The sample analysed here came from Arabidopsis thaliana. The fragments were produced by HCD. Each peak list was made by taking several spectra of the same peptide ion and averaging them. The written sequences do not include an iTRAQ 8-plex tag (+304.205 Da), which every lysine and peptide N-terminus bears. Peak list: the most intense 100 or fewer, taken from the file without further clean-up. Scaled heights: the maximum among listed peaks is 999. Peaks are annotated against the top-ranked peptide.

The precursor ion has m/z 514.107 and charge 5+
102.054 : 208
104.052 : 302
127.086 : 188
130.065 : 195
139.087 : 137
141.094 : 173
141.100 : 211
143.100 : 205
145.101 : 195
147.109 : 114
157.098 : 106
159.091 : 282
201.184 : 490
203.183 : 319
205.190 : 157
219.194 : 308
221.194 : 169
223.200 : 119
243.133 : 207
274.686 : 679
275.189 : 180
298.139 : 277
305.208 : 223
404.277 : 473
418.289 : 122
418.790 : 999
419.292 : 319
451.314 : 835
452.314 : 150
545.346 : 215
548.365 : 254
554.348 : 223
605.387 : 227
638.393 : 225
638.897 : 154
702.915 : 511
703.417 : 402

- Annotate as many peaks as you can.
  451.31 y1, 548.37 y2, 274.69 y2 2+, 605.39 y3, 404.28 b1, 418.79 b2 2+, 554.35 b5 2+, 638.39 b7 2+, 702.92 b8 2+, 545.35 b5-H2O 2+, 243.13 internal EL, 298.14 internal PAE, 102.05 imm(E), 104.05 imm(M), 305.21 intact tag, 275.19 y2 2+ M+1, 419.29 b2 2+ M+1, 452.31 y1 M+1, 638.90 b7 2+ M+1, 703.42 b8 2+ M+1

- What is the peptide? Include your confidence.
  VKPSSPAELEALMGPK 0.99

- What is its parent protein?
  Glycine cleavage system H protein 3, mitochondrial (GDH3, Q9LQL0), residues 138 to 153.

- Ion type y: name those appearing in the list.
  y1, y2 and y3.

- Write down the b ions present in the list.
  b1, b2, b5, b7 and b8.

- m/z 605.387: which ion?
  The m/z 605.387 peak is y3, meaning the last 3 residues (GPK), charge 1+.